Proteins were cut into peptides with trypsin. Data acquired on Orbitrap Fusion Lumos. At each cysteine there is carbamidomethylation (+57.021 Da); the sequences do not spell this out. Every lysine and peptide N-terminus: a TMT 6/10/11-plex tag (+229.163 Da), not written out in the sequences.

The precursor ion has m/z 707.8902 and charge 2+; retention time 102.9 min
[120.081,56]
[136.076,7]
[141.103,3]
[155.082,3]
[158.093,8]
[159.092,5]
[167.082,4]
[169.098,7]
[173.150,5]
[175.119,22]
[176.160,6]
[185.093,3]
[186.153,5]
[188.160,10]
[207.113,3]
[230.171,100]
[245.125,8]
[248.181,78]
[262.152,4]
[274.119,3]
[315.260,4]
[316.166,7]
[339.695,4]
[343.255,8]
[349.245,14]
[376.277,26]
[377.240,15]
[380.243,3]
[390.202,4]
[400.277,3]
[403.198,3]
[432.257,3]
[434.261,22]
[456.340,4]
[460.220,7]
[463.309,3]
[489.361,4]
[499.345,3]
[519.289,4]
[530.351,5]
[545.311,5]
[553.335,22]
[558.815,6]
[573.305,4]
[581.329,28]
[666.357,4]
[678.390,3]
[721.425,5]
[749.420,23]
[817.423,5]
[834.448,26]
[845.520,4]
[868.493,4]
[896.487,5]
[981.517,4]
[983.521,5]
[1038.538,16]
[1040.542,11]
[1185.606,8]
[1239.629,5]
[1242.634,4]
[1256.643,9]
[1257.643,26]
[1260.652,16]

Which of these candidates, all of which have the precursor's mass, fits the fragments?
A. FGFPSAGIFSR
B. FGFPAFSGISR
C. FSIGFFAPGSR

The answer is FGFPAFSGISR, option B.

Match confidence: 99%
Identified fragments: 120.081 = immonium F, 141.103 = int PA-CO, 158.093 = y1-NH3, 169.098 = int PA, 175.119 = y1, 230.171 = intact tag, 245.125 = y2-NH3, 262.152 = y2, 316.166 = int FPA, 349.245 = a1, 377.240 = b1, 403.198 = int PAFS, 432.257 = y4, 434.261 = b2, 460.220 = int PAFSG, 519.289 = y5, 553.335 = a3, 573.305 = int PAFSGI, 581.329 = b3, 666.357 = y6, 721.425 = a5, 749.420 = b5, 817.423 = y8-NH3, 834.448 = y8, 868.493 = a6, 896.487 = b6, 981.517 = y9, 983.521 = b7, 1038.538 = y10, 1040.542 = b8